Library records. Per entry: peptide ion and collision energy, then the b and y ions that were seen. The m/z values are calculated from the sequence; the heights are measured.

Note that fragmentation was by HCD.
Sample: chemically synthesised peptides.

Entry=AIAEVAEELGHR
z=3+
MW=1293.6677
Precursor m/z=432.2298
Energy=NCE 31
# m/z (Th),relative abundance %,assignment
175.119,26,y1+
185.128,64,b2+
241.645,4,y4++
256.166,8,b3+
306.167,4,y5++
312.178,12,y2+
369.199,64,y3+
370.688,9,y6++
385.208,4,b4+
406.206,31,y7++
455.741,45,y8++
482.283,42,y4+
484.277,2,b5+
520.262,12,y9++
555.781,37,y10++
611.326,45,y5+
612.323,15,y11++
740.369,56,y6+
811.406,100,y7+
813.399,5,b8+
910.474,39,y8+
1039.517,2,y9+
$$$$

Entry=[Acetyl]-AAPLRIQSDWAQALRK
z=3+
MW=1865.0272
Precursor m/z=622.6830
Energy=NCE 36
# m/z (Th),relative abundance %,assignment
147.113,3,y1+
185.092,11,b2+
244.171,2,y4++
282.145,2,b3+
303.214,6,y2+
308.200,3,y5++
343.719,7,y6++
416.298,12,y3+
436.759,8,y7++
487.335,38,y4+
494.272,2,y8++
551.330,5,b5+
590.809,2,b10++
615.394,65,y5+
664.414,4,b6+
686.431,60,y6+
736.410,7,y12++
792.473,8,b7+
792.952,13,y13++
841.478,100,y14++
860.468,2,b15++
872.510,25,y7+
876.997,20,y15++
879.505,3,b8+
987.537,5,y8+
994.532,67,b9+
1074.569,9,y9+
1180.611,7,b10+
1202.628,2,y10+
1251.648,6,b11+
1315.712,2,y11+
$$$$

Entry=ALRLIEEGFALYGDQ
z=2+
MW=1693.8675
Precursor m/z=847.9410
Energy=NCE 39
# m/z (Th),relative abundance %,assignment
147.076,100,y1+
185.128,12,b2+
262.103,44,y2+
319.125,16,y3+
341.230,31,b3+
413.245,2,b7++
441.756,7,b8++
454.314,13,b4+
482.188,18,y4+
515.290,4,b9++
550.809,2,b10++
567.398,16,b5+
595.272,2,y5+
696.440,33,b6+
825.483,28,b7+
882.504,61,b8+
1029.573,47,b9+
1100.610,100,b10+
1213.694,47,b11+
1376.757,8,b12+
1433.779,5,b13+
1548.806,11,b14+
$$$$

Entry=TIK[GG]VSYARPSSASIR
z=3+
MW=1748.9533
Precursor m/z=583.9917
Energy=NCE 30
# m/z (Th),relative abundance %,assignment
175.119,2,y1+
215.139,6,b2+
457.277,7,b3+
472.767,2,y9++
554.299,5,y10++
556.345,2,b4+
597.815,40,y11++
647.349,58,y12++
717.389,3,y7+
768.418,100,y13++
824.960,3,y14++
$$$$

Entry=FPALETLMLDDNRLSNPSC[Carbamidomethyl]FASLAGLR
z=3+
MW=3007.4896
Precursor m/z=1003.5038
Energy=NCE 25
# m/z (Th),relative abundance %,assignment
245.128,27,b2+
316.166,36,b3+
429.250,27,b4+
558.292,36,b5+
589.803,27,y11++
659.340,18,b6+
772.424,27,b7+
881.954,45,y16++
903.464,18,b8+
915.956,18,b16++
939.468,27,y17++
994.514,9,y9+
996.981,64,y18++
1053.523,64,y19++
1119.044,100,y20++
1175.586,45,y21++
1178.599,27,y11+
1226.110,73,y22++
1290.631,73,y23++
1347.173,27,y24++
1382.692,36,y25++
$$$$

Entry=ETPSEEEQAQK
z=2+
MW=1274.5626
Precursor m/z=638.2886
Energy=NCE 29
# m/z (Th),relative abundance %,assignment
147.113,4,y1+
231.098,4,b2+
275.171,2,y2+
346.208,3,y3+
474.267,2,y4+
523.243,100,y9++
573.767,3,y10++
603.310,4,y5+
732.352,7,y6+
861.395,7,y7+
948.427,12,y8+
1045.480,18,y9+
$$$$

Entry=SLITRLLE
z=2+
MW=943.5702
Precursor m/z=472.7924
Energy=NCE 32
# m/z (Th),relative abundance %,assignment
148.060,9,y1+
201.123,24,b2+
261.145,4,y2+
314.207,3,b3+
372.734,1,y6++
530.330,5,y4+
571.356,10,b5+
631.377,61,y5+
684.440,9,b6+
744.461,100,y6+
797.524,4,b7+
$$$$

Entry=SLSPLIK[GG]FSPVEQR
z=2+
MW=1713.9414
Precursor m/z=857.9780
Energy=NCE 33
# m/z (Th),relative abundance %,assignment
175.119,13,y1+
201.123,17,b2+
288.155,8,b3+
303.178,22,y2+
385.208,6,b4+
432.220,8,y3+
498.292,12,b5+
531.289,3,y4+
552.793,7,y8++
609.336,13,y9++
611.376,3,b6+
628.341,41,y5+
665.878,3,y10++
714.404,54,y11++
715.373,59,y6+
757.920,9,y12++
853.514,3,b7+
862.442,100,y7+
1000.583,1,b8+
1104.580,100,y8+
1217.664,41,y9+
1330.748,11,y10+
1427.801,22,y11+
1514.833,7,y12+
$$$$